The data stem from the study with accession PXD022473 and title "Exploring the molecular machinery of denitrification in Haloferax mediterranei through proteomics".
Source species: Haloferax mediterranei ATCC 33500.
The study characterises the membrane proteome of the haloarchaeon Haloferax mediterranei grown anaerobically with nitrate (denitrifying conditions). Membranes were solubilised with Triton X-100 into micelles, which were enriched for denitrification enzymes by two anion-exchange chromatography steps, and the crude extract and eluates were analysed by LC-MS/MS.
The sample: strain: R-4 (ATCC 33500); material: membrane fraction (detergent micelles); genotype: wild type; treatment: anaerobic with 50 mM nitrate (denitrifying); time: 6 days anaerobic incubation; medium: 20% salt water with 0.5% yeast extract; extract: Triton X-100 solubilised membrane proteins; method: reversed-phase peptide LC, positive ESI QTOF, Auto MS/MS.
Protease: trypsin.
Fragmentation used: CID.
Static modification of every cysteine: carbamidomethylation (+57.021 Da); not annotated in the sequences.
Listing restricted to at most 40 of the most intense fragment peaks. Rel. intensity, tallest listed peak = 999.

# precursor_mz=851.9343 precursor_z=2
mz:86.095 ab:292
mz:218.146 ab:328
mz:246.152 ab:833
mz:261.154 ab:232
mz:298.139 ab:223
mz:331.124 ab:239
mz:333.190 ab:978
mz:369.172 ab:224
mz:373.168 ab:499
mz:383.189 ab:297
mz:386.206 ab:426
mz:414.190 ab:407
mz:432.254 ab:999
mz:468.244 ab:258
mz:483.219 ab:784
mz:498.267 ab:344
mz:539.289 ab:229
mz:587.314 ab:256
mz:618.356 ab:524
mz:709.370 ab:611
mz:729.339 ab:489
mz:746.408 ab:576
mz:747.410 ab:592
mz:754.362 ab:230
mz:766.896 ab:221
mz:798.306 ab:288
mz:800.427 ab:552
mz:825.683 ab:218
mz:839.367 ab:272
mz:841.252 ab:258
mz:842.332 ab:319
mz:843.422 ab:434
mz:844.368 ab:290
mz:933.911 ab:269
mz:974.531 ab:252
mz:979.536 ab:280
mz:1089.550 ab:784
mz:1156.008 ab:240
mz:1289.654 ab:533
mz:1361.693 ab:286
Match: LGDGASIDDIQSVVSAR - 0.99
Molecular formula: C70H119N21O28 | Explained intensity: 54% | Species: Haloferax mediterranei
Annotated peaks: immonium L/I (86.10), y2 (246.15), int(DGAS) (331.12), y3 (333.19), y4 (432.25), b6-H2O (483.22), y6 (618.36), y14²⁺ (709.37), b8 (729.34), y7 (746.41), y15²⁺ (766.90), p-NH3²⁺ (843.42), b9 (844.37), y9 (974.53), y10 (1089.55), y12 (1289.65)